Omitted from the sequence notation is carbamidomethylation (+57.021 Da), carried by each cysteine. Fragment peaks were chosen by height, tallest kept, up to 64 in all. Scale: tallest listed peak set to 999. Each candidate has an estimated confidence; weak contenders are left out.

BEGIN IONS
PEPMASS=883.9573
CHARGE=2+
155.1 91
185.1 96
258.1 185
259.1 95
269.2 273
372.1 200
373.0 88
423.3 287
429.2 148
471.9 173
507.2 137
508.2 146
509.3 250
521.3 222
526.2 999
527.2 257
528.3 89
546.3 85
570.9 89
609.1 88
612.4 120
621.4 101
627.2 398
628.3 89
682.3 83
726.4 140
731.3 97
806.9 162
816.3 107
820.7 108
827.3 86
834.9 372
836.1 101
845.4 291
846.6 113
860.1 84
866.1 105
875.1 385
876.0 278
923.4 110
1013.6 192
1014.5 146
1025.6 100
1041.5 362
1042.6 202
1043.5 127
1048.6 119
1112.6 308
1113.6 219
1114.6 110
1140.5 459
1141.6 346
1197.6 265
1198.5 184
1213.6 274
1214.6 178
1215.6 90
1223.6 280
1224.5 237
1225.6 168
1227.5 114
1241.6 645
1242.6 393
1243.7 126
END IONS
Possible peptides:
  R[Label:13C(6)15N(4)]ELHGQNPVVTPCNK[Label:13C(6)15N(2)] (confidence 99%)
Mods: a heavy SILAC label on R1 and a heavy SILAC label on K15 | Error: -0.7 ppm | Organism: Homo sapiens | Precursor neutral mass: 1765.900 Da | Order not shown by the fragments: R1-H4, G5-Q6
Peak assignments: 155.1 is y1; 269.2 is y2; 423.3 is b7++; 429.2 is y3; 471.9 is b8++; 508.2 is y4-H2O; 526.2 is y4; 527.2 is y4 M+1; 546.3 is b4; 621.4 is b11++; 627.2 is y5; 628.3 is y5 M+1; 726.4 is y6; 731.3 is b6; 827.3 is b7-H2O; 845.4 is b7; 846.6 is b7 M+1; 875.1 is p-H2O++; 1013.6 is a9; 1041.5 is b9; 1042.6 is b9 M+1; 1112.6 is a10; 1140.5 is b10; 1141.6 is b10 M+1; 1213.6 is a11; 1223.6 is b11-H2O; 1224.5 is b11-H2O M+1; 1241.6 is b11; 1242.6 is b11 M+1

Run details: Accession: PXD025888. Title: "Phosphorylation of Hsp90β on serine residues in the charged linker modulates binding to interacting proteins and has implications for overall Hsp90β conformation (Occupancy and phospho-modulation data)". In terms of species, the sample is from Homo sapiens. The instrument in this experiment was Orbitrap Fusion. Fragment masses are of low resolution, good to about 0.5 m/z.